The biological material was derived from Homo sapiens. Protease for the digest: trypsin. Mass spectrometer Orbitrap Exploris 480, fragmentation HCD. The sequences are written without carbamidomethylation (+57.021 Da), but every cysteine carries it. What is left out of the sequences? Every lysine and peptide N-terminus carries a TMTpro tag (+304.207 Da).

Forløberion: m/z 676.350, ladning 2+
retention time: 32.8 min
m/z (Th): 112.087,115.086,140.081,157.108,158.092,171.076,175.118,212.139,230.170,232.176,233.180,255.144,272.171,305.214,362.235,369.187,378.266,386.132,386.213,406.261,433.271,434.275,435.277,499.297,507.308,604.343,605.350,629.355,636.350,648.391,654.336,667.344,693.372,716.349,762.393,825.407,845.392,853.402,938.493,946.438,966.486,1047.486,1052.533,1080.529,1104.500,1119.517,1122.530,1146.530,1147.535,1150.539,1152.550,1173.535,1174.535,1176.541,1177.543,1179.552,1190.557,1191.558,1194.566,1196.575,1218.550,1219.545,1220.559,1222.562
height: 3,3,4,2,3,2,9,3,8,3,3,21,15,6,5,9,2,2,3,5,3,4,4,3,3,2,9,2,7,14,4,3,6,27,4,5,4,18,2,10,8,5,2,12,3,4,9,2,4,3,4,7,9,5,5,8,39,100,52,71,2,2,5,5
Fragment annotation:
- 175.118: y_1 +R
- 272.171: y_2 +P
- 386.213: y_3 +N
- 499.297: y_4 +L
- 716.349: y_6 +GC
- 845.392: y_7 +E
- 946.438: y_8 +T
- 406.261: b_1 +T
- 507.308: b_2 +T
- 636.350: b_3 +E
- 693.372: b_4 +G
- 853.402: b_5 +C
- 966.486: b_6 +L
- 1080.529: b_7 +N
- 157.108: y_1-H2O
- 158.092: y_1-NH3
- 255.144: y_2-NH3
- 369.187: y_3-NH3
- 378.266: a_1
- 825.407: a_5
- 938.493: a_6
- 1052.533: a_7
- 667.344: parent-H2O 2+
- 112.087: imm. R-NH3
- 305.214: tag ion
Best hit: TTEGCLNPR, probability 0.99
Calculated mass: 1350.6886 Da
Share of listed intensity explained: 31%
Taxon: Homo sapiens
Precursor neutral mass: 1350.685 Da
Stretches of unproven order: none